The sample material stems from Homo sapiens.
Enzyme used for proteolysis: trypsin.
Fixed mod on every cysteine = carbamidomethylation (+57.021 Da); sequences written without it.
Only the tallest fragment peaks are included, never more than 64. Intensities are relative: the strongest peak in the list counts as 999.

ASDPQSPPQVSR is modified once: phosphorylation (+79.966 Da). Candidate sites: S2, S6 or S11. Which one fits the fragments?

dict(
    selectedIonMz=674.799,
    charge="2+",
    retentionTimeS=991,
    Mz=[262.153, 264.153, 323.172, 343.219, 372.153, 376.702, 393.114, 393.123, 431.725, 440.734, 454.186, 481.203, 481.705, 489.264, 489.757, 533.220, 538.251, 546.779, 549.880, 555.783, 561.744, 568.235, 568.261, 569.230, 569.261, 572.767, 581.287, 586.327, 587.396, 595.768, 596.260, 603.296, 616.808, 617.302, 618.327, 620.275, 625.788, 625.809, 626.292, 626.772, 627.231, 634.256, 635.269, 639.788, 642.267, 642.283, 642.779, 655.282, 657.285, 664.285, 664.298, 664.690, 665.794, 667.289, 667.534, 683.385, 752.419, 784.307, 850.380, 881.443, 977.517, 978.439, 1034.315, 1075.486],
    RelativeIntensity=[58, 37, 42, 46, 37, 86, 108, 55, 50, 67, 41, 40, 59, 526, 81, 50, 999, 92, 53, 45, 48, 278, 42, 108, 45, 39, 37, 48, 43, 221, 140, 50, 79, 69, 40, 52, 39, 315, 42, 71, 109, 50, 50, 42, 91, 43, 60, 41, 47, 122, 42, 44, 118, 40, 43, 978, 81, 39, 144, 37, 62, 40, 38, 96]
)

Placement on S6 fits y9++ at 538.251, y10++ at 595.768 and y7 at 850.380; placement on S2 does not. Take y2 at 262.153, y5 at 586.327 and y6 at 683.385: this evidence fits S6 and not S11. The modification is assigned to S6: ASDPQS(ph)PPQVSR.

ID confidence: confident
Peaks accounted for: {"y2": 262.153, "y5": 586.327, "y6": 683.385, "y7": 850.380, "y8": 978.439, "y9": 1075.486, "y9++": 538.251, "y10++": 595.768, "y7-H3PO4": 752.419, "y7-H3PO4++": 376.702, "y8-H3PO4++": 440.734, "y9-H3PO4": 977.517, "y9-H3PO4++": 489.264, "y10-H3PO4++": 546.779, "b5-H2O": 481.203, "b6-H3PO4": 568.235, "prec-H3PO4++": 625.809, "prec-H2O++": 665.794, "PPQ internal": 323.172}